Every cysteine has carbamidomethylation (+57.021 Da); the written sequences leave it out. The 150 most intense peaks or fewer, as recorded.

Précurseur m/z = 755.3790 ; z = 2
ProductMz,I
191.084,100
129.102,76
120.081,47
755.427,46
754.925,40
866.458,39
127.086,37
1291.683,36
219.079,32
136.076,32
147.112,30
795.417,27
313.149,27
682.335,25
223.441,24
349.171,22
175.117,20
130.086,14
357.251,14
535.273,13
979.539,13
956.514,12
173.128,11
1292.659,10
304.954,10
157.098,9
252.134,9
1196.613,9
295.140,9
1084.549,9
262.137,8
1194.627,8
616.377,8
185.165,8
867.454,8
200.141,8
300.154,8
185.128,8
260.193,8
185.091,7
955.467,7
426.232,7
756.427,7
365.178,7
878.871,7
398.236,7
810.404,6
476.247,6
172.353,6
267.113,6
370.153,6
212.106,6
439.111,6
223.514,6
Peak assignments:
147.11: y1
262.14: y2
349.17: y3
535.27: y5
682.34: y6
795.42: y7
866.46: y8
979.54: y9
1194.63: y11
1291.68: y12
219.08: b2
129.10: y1-H2O
130.09: y1-NH3
252.13: b3-CH4SO
191.08: a2
157.10: internal PS-CO
185.09: internal PS
185.13: internal LA
295.14: internal PSQ-H2O
313.15: internal PSQ
426.23: internal PSQL
120.08: immonium F
867.45: y8 13C
Match: M[+15.9949]APSQLALFSVSDK - high
PTMs: oxidation on M1; Elemental formula: C66H108N16O22S; Calculated monoisotopic mass: 1508.7545 Da; Bonds covered: 10 of 13; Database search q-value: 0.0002; Measured neutral mass: 1508.743 Da; Order taken from the database: M1-A2, S4-Q5, S10-V11

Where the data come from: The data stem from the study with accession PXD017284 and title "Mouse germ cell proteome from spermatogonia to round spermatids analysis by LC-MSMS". The sample comes from Mus musculus. Experimental condition: material: male germ cells; fraction: fraction 4. Enzyme used for proteolysis: trypsin. Spectra from Q Exactive HF, fragmentation method HCD.